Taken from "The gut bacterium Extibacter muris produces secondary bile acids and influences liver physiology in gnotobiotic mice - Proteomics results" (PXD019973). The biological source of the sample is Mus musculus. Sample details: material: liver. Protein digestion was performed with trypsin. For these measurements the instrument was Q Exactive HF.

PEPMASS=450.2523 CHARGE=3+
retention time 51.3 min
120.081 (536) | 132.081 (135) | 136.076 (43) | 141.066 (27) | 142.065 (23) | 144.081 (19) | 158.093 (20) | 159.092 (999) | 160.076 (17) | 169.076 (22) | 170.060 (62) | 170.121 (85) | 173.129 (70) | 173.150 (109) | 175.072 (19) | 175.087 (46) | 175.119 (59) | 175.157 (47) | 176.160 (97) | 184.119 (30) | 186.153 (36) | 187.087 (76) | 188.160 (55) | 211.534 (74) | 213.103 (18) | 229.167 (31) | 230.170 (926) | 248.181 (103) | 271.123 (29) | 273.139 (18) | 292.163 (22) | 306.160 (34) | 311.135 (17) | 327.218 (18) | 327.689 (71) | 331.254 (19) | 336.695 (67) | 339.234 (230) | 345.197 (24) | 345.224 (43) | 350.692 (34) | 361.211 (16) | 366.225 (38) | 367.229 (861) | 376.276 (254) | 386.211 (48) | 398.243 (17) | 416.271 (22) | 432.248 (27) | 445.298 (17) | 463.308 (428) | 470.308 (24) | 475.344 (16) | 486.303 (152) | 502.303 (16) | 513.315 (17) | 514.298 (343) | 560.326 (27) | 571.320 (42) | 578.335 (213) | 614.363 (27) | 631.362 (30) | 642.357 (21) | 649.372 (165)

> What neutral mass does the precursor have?
1347.735 Da [(m/z − 1.00728) × 3].

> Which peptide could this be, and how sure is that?
[TMT6plex]-HFWADSK[TMT6plex]
Reliability: 0.99

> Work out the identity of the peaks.
159.092: W immonium, 230.170: cleaved tag, 367.229: b1, 120.081: F immonium, 463.308: y2, 514.298: b2, 376.276: y1, 339.234: a1, 578.335: y3, 649.372: y4, 486.303: a2, 386.211: b4^2+, 350.692: b3^2+, 184.119: b1^2+, 631.362: y4-H2O, 560.326: y3-H2O, 445.298: y2-H2O